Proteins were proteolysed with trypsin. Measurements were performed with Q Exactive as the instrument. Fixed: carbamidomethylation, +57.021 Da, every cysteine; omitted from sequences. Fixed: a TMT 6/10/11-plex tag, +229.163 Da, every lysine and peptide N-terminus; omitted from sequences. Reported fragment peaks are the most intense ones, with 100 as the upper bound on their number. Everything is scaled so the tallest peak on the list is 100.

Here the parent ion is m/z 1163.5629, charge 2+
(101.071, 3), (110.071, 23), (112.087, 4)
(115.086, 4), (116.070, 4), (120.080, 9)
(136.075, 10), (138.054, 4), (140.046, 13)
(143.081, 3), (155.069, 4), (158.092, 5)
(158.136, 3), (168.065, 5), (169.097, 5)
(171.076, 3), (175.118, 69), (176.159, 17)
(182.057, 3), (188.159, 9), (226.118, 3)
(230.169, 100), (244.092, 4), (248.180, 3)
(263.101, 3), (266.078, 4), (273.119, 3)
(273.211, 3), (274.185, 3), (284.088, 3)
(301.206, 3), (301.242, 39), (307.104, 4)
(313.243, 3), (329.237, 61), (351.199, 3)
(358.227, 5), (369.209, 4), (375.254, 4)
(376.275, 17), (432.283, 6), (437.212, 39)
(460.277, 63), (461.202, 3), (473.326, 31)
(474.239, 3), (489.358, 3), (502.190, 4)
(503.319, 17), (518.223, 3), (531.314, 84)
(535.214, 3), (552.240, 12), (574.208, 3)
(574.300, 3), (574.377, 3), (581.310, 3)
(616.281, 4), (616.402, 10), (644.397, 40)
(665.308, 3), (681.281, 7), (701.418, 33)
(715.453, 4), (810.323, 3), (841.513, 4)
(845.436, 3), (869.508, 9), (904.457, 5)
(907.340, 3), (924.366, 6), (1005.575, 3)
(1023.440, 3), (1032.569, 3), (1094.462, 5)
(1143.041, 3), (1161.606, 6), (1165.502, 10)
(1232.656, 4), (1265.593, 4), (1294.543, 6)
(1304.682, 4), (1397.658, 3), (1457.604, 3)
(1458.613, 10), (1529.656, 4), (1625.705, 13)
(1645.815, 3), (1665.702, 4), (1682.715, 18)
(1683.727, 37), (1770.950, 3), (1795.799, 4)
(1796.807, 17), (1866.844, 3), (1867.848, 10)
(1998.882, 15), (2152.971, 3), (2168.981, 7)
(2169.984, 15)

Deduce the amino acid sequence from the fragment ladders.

A neutral mass of 2325.111 Da follows from the precursor at m/z 1163.5629 with charge 2+.

We read the y series from the C-terminus, starting from water plus a proton (19.018):
y1 175.118: +156.100 = R
y3 437.212: +262.094 = possibly D + F, or M + M (order not shown)
y4 552.240: +115.028 = D
y5 681.281: +129.041 = E
y6 810.323: +129.042 = E
y7 924.366: +114.043 = N
y8 1023.440: +99.074 = V
y9 1094.462: +71.022 = A
y10 1165.502: +71.040 = A
y11 1294.543: +129.041 = E
y12 1457.604: +163.061 = Y
y14 1625.705: +168.101 = possibly A + P (order not shown)
y15 1682.715: +57.010 = G
y16 1795.799: +113.084 = L/I
y17 1866.844: +71.045 = A
Whole peptide (MH+) minus the last y ion: 459.27 = possibly M + V, after taking off the terminal +229.16 (order not shown)

b ladder, starting at 1.007 for a proton, read from the N-terminus:
b1 329.237: +328.230 = V with the terminal +229.16
b2 460.277: +131.040 = M
b3 531.314: +71.037 = A
b4 644.397: +113.083 = L/I
b5 701.418: +57.021 = G
b7 869.508: +168.090 = possibly A + P (order not shown)
b8 1032.569: +163.061 = Y
b9 1161.606: +129.037 = E
b10 1232.656: +71.050 = A

Partial sequence: VMALG[168.090]YEAAVNEED[262.094]R. L stands for leucine or isoleucine, which have the same mass.

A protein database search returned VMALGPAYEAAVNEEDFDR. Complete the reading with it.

PA weighs 168.090, for the gap of 168.090.
FD weighs 262.095, for the gap of 262.094.
Calculated mass 2325.115 Da; observed 2325.111 Da.

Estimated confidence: 99%
Interpreted peaks:
ion	m/z
y1	175.118
y3	437.212
y4	552.240
y5	681.281
y6	810.323
y7	924.366
y8	1023.440
y9	1094.462
y10	1165.502
y11	1294.543
y12	1457.604
y14	1625.705
y15	1682.715
y16	1795.799
y17	1866.844
b1	329.237
b2	460.277
b3	531.314
b4	644.397
b5	701.418
b7	869.508
b8	1032.569
b9	1161.606
b10	1232.656
y1-NH3	158.092
y2-NH3	273.119
y4-NH3	535.214
y7-NH3	907.340
y15-NH3	1665.702
a1	301.242
a2	432.283
a3	503.319
a4	616.402
a7	841.513
int AA-CO	115.086
int AA	143.081
int PA	169.097
int GPA	226.118
int NE	244.092
int DF	263.101
int PAYE	461.202
imm R-NH3	112.087
imm F	120.080
imm Y	136.075
tag ion	230.169